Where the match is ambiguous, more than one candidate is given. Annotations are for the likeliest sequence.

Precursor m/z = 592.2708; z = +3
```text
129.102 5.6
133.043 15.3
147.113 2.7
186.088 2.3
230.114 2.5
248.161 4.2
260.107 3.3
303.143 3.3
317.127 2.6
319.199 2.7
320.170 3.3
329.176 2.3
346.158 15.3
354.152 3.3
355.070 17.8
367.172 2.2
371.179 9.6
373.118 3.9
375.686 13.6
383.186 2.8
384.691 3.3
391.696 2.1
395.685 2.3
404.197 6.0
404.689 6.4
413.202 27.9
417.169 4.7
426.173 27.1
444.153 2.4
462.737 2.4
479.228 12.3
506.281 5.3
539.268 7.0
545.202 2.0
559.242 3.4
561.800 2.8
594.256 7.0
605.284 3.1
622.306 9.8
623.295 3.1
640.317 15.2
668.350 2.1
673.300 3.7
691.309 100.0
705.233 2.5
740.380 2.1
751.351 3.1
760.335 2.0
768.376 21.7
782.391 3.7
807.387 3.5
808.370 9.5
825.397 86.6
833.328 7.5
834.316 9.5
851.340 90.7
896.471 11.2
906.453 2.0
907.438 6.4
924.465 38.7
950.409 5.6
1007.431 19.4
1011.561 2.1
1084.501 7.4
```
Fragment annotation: 129.10 y1-H2O; 133.04 C(cam) immonium; 147.11 y1; 186.09 internal-QG; 230.11 internal-TQ; 248.16 y2; 260.11 internal-VC[Carbamidomethyl]; 317.13 internal-GVC[Carbamidomethyl]; 319.20 y3; 346.16 y6^2; 354.15 b3-NH3; 371.18 b3; 373.12 internal-C[Carbamidomethyl]PD; 375.69 b7-H2O^2; 384.69 b7^2; 404.20 b8-H2O^2; 404.69 b8-NH3^2; 413.20 b8^2; 417.17 y7-H2O^2; 426.17 y7^2; 444.15 internal-PDC[Carbamidomethyl]A; 462.74 b9^2; 479.23 y4; 539.27 b5; 545.20 internal-PDC[Carbamidomethyl]AT; 559.24 y10-H2O^2; 594.26 y5; 622.31 b6-H2O; 623.30 b6-NH3; 640.32 b6; 673.30 y6-H2O; 691.31 y6; 740.38 a7; 751.35 b7-NH3; 768.38 b7; 807.39 b8-H2O; 808.37 b8-NH3; 825.40 b8; 833.33 y7-H2O; 834.32 y7-NH3; 851.34 y7; 896.47 a9; 906.45 b9-H2O; 907.44 b9-NH3; 924.47 b9; 950.41 y8; 1007.43 y9; 1084.50 b10
Candidates, best first: {"[Carbamyl]-NGRPATQGVC[Carbamidomethyl]PDC[Carbamidomethyl]ATK": "medium"}
Measured neutral mass: 1773.791 Da

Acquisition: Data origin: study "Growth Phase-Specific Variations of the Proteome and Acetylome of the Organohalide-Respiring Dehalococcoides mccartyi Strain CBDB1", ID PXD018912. This one is from Dehalococcoides mccartyi CBDB1. Conditions of this sample: strain: CBDB1; material: cells; medium: carbonate-buffered synthetic medium with acetate, hydrogen and 1,2,3-trichlorobenzene. Protease used: trypsin.